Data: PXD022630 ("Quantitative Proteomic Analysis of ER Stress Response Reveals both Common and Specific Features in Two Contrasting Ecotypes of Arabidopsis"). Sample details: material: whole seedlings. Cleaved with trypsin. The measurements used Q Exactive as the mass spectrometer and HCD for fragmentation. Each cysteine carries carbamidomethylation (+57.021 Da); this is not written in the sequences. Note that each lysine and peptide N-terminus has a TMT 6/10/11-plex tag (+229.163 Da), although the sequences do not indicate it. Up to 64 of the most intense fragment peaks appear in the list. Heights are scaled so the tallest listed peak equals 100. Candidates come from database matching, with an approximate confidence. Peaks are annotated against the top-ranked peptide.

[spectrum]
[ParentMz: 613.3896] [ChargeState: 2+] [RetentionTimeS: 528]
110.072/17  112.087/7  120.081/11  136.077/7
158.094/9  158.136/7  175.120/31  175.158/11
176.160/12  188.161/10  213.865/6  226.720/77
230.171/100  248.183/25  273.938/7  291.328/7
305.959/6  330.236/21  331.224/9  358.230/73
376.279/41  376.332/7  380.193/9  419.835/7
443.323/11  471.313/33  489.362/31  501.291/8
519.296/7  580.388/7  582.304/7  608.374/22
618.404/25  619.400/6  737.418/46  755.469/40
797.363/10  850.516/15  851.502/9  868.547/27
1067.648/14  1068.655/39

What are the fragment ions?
[(376.279, "y1"), (489.362, "y2"), (618.404, "y3"), (755.469, "y4"), (868.547, "y5"), (358.230, "b2"), (471.313, "b3"), (608.374, "b4"), (737.418, "b5"), (330.236, "a2"), (443.323, "a3"), (380.193, "int. LHE"), (110.072, "imm(H)"), (230.171, "tag ion"), (619.400, "y3+i")]

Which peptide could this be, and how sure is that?
GALHELK [good, 90%]